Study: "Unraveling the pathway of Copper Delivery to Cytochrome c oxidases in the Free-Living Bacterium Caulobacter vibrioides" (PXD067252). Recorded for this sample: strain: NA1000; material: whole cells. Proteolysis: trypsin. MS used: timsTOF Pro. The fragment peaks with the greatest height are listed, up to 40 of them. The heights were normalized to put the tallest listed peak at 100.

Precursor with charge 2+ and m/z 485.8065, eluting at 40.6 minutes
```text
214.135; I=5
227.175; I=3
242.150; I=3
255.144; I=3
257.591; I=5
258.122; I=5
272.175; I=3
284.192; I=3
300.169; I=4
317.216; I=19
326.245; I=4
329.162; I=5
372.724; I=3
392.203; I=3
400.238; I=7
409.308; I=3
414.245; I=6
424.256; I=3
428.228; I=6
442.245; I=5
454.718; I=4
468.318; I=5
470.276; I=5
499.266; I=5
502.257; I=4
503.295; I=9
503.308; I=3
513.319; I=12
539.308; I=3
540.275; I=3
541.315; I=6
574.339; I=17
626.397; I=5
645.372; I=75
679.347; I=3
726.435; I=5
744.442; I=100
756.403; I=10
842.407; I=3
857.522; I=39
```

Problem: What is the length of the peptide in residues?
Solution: Length: 9 residues.

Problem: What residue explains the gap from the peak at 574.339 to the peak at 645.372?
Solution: Here the gap is 71.033, a match for alanine (A) with its residue mass of 71.037.

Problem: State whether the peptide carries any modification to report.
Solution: Nope.

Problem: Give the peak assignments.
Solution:
b2 227.175
internal VAA 242.150
internal AW 258.122
internal WL-CO 272.175
internal WL 300.169
y3 317.216
b3 326.245
internal AAW 329.162
y7 2+ 372.724
internal VAAW 428.228
internal AAWL 442.245
b5 468.318
y4 503.295
y5 574.339
y6 645.372
y7 744.442
y8 857.522

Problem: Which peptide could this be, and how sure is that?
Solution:
- ILVAAWLGK, probability 99%